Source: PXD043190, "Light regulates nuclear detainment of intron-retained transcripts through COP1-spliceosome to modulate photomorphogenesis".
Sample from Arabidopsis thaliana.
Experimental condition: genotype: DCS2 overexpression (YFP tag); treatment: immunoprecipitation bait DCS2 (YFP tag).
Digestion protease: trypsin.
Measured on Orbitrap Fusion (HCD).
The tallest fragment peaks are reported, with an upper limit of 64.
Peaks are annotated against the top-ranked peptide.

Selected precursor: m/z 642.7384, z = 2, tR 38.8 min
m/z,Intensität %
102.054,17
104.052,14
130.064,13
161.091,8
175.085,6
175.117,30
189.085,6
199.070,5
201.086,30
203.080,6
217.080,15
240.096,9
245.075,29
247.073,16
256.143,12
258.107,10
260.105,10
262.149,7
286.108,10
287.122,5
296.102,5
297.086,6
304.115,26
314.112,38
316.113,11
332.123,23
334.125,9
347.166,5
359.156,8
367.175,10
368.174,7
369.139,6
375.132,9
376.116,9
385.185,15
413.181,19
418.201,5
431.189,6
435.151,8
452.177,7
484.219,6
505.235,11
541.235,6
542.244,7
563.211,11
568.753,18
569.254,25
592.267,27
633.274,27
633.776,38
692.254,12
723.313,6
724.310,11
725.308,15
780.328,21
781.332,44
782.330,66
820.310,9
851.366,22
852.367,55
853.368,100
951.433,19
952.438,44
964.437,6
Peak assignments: y3 = 334.13 | b2 = 189.09 | b3 = 304.12 | b4 = 435.15 | b5 = 563.21 | b6 = 692.25 | b7 = 820.31 | y2-H2O = 201.09 | y3-H2O = 316.11 | b3-H2O = 286.11 | a2 = 161.09 | imm. E = 102.05 | imm. M = 104.05
Top hit: TSDMQEQMDEA
Match confidence: fairly high
Other candidates: -
Calculated monoisotopic mass: 1283.4646 Da
Measured neutral mass: 1283.462 Da
Peptide ends: one end was not made by the enzyme
Stretches of unproven order: T1-S2, D9-A11